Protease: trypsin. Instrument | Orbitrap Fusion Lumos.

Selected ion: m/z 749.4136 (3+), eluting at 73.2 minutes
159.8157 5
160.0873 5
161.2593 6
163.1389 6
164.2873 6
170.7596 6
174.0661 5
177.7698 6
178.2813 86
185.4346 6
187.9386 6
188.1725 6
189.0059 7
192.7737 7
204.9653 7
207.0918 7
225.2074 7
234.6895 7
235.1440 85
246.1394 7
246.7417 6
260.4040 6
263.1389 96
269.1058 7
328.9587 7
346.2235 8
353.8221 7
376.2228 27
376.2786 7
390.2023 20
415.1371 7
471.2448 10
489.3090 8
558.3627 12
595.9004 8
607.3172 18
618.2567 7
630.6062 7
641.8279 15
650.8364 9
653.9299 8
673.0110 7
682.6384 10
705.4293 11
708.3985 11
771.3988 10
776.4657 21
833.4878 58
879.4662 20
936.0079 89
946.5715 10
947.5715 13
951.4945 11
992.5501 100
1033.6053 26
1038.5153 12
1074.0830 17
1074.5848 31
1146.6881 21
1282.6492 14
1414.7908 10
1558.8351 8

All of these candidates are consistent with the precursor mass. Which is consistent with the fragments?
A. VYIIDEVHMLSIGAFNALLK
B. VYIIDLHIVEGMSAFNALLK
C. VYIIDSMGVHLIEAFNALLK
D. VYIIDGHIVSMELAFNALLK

VYIIDEVHMLSIGAFNALLK, labeled A.

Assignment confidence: 99%
Fragment annotation: 558.3627 = y5, 705.4293 = y6, 776.4657 = y7, 833.4878 = y8, 946.5715 = y9, 1033.6053 = y10, 1146.6881 = y11, 1414.7908 = y13, 879.4662 = y16 2+, 936.0079 = y17 2+, 992.5501 = y18 2+, 1074.0830 = y19 2+, 263.1389 = b2, 376.2228 = b3, 489.3090 = b4, 607.3172 = b10 2+, 650.8364 = b11 2+, 771.3988 = b14 2+, 951.4945 = b8-H2O, 1282.6492 = b11-H2O, 641.8279 = b11-H2O 2+, 235.1440 = a2, 269.1058 = HM internal, 471.2448 = IIDE internal, 1074.5848 = y19 2+ isotope